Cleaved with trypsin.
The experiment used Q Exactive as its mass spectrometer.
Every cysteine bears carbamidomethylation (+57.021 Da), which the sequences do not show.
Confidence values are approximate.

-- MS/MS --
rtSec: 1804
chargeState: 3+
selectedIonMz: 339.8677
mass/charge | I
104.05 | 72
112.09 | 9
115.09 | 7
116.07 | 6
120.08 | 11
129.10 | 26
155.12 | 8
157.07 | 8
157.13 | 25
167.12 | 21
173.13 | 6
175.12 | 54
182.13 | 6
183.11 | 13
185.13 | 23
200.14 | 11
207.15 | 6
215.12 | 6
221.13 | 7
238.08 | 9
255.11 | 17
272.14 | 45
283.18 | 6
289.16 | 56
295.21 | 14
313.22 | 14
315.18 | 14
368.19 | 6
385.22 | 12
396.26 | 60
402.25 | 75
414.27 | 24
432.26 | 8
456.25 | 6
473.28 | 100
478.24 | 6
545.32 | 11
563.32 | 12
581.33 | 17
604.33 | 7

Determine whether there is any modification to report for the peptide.
No reportable modification.

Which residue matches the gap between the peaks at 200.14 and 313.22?
Here the gap is 113.08, a match for leucine or isoleucine (L/I) with its residue mass of 113.08.

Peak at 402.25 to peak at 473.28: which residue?
Gap: 71.03 | Match: alanine (A) | Residue mass: 71.04

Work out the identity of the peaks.
175.12 y1 +R, 289.16 y2 +N, 402.25 y3 +L, 473.28 y4 +A, 604.33 y5 +M, 200.14 b2 +KA, 313.22 b3 +L, 414.27 b4 +T, 545.32 b5 +M, 272.14 y2-NH3, 385.22 y3-NH3, 456.25 y4-NH3, 182.13 b2-H2O, 183.11 b2-NH3, 295.21 b3-H2O, 396.26 b4-H2O, 157.13 AL-CO internal, 185.13 AL internal, 104.05 imm(M), 112.09 imm(R-NH3)

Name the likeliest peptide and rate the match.
KALTMALNR, firm

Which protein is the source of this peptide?
Peptide ABC transporter substrate-binding protein (FUT82_11305, A0AAE6IUE4, Treponema phagedenis), residues 310 to 318; number of other genes with the same peptide: 1.